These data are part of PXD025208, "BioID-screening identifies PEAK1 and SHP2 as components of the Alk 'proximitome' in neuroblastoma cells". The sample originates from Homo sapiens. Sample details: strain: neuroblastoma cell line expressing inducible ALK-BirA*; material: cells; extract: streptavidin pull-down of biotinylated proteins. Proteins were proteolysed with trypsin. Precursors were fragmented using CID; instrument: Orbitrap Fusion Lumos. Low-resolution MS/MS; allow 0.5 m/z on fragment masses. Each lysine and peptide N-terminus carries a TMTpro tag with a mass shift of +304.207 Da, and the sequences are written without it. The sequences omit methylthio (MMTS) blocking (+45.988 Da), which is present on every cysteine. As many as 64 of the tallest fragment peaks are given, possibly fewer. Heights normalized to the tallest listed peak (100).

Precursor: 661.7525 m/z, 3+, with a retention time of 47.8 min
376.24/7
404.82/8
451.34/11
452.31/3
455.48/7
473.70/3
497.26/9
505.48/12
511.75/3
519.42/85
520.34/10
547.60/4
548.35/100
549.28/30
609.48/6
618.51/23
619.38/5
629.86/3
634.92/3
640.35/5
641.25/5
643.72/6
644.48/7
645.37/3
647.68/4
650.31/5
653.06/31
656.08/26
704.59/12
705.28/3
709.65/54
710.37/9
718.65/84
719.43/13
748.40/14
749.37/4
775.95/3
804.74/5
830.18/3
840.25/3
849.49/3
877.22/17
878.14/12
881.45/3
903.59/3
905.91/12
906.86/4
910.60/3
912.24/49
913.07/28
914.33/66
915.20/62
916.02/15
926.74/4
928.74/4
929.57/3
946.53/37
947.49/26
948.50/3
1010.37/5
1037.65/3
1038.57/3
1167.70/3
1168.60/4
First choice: AKTQPTSLPK (confident, 99%)
PTMs: only the fixed ones | Elemental formula: C71[13C]21H158N16[15N]6O24 | Bonds covered: 7 of 9 | Taxon: Homo sapiens | Neutral mass: 1982.236 Da | Order not fixed by the main ion series: T3-Q4, S7-L8
Labelled peaks: 376.24 (b1); 404.82 (b2++); 451.34 (y1); 452.31 (y1 M+1); 519.42 (b4++); 548.35 (y2); 549.28 (y2 M+1); 618.51 (b6++); 653.06 (b7-H2O++); 656.08 (prec-H2O+++); 709.65 (b8-H2O++); 718.65 (b8++); 748.40 (y4); 749.37 (y4 M+1); 804.74 (y9++); 849.49 (y5); 946.53 (y6); 947.49 (y6 M+1); 1037.65 (b4)